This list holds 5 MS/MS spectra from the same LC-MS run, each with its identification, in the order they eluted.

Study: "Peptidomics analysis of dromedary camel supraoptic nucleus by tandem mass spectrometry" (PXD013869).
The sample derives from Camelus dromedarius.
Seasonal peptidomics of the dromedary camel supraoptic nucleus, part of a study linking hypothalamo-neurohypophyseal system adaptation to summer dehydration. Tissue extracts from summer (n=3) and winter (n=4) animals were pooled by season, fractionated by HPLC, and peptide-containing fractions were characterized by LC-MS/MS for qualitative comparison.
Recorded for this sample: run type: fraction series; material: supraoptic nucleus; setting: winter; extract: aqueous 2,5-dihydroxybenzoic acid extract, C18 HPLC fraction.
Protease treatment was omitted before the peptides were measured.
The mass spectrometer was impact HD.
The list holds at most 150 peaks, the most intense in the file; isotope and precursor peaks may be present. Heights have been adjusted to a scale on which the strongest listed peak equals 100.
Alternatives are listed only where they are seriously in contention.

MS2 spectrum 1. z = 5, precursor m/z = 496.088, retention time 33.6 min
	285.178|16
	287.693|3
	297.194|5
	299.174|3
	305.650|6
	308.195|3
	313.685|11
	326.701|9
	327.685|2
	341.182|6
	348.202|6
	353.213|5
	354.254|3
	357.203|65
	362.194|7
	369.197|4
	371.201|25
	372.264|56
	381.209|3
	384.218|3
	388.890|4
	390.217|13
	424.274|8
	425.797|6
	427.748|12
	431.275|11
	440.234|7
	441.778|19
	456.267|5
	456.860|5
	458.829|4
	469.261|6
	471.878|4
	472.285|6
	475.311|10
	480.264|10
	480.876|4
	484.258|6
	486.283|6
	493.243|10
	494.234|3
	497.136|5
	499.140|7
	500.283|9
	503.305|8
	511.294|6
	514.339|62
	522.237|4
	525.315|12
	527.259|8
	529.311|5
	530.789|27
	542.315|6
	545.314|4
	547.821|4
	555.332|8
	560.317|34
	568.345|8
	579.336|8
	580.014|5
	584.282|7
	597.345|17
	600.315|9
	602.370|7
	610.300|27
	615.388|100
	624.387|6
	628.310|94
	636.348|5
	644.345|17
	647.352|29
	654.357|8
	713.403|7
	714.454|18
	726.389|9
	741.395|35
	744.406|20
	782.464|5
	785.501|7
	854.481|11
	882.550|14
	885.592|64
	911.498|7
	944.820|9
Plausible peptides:
#1 SGPERTIPITREEKPAVTAAPKK: probable, 90%
Bonds covered: 9 of 22
Fragment ions:
615.39 → y6
628.31 → b6
514.34 → y5
372.26 → y3
741.40 → b7
610.30 → b6-H2O
371.20 → b7++
441.78 → y9++
714.45 → y7
882.55 → y9
726.39 → PITREE internal
600.32 → a6
500.28 → ERTI internal
527.26 → b5
362.19 → b7-H2O++
785.50 → y8
713.40 → a7
484.26 → PERT internal
341.18 → TAAP internal
511.29 → PAVTAA internal
305.65 → b6-H2O++
297.19 → KPA internal
308.20 → y6++
354.25 → y3-H2O

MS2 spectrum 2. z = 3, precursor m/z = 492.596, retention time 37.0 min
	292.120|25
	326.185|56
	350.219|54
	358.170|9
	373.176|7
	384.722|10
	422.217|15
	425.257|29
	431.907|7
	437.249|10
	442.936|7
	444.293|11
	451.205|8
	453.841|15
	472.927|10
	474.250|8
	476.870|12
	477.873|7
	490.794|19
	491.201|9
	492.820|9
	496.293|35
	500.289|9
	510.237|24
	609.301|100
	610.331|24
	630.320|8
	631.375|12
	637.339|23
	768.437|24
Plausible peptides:
#1 VHLSGDEKNAVHGL: secure, 99%
Bonds covered: 7 of 13
Fragment ions:
609.30 → b6
326.19 → y3
350.22 → b3
496.29 → y5
425.26 → y4
610.33 → y6
422.22 → NAVH internal
437.25 → b4
373.18 → DEK internal

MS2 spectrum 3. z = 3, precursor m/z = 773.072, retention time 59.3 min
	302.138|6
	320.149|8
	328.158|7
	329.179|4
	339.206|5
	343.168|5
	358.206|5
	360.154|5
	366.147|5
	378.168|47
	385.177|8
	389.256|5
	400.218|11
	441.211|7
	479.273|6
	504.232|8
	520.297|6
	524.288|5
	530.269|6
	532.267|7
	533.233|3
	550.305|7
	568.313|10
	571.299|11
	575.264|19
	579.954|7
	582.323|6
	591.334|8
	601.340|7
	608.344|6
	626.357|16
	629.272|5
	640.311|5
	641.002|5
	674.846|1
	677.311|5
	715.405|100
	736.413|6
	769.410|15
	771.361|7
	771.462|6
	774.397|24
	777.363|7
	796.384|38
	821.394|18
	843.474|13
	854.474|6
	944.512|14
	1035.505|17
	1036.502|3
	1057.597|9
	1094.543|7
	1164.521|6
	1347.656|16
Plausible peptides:
#1 FLKMADSGGQPQLTQPGKLTEA: probable, 90%
Bonds covered: 9 of 21
Fragment ions:
715.41 → y7
1035.51 → b10
626.36 → PGKLTE internal
944.51 → y9
843.47 → y8
568.31 → PQLTQ internal
1057.60 → y10
320.15 → y3
591.33 → b5
520.30 → b4
302.14 → y3-H2O
339.21 → PQL internal
358.21 → y7++
389.26 → b3
1036.50 → b10 13C

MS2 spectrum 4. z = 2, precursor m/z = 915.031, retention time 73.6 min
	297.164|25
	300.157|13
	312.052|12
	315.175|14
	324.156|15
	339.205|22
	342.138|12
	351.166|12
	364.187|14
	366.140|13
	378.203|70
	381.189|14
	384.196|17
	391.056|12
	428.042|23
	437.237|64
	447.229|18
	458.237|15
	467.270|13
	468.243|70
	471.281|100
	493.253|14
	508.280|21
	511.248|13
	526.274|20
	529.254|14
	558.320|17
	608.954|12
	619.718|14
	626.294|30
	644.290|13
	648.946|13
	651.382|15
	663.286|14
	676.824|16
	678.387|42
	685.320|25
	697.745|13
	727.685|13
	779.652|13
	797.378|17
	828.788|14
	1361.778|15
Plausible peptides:
#1 GLAPEPLPPVKATSPLIE: probable, 90%
Bonds covered: 5 of 17
Fragment ions:
471.28 → y4
468.24 → b5
678.39 → b7
339.21 → b4
558.32 → y5
1361.78 → y13
324.16 → PEP internal

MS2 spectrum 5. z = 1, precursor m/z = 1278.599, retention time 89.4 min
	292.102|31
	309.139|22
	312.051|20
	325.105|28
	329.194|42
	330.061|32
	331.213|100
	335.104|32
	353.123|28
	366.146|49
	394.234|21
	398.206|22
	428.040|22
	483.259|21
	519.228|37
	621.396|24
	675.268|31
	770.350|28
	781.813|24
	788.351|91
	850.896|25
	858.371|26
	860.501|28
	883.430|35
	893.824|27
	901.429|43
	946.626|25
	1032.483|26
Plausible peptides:
#1 DEAGGSTGLLMDL: probable, 90%
Bonds covered: 4 of 12
Fragment ions:
788.35 → b9
901.43 → b10
883.43 → b10-H2O
675.27 → b8
1032.48 → b11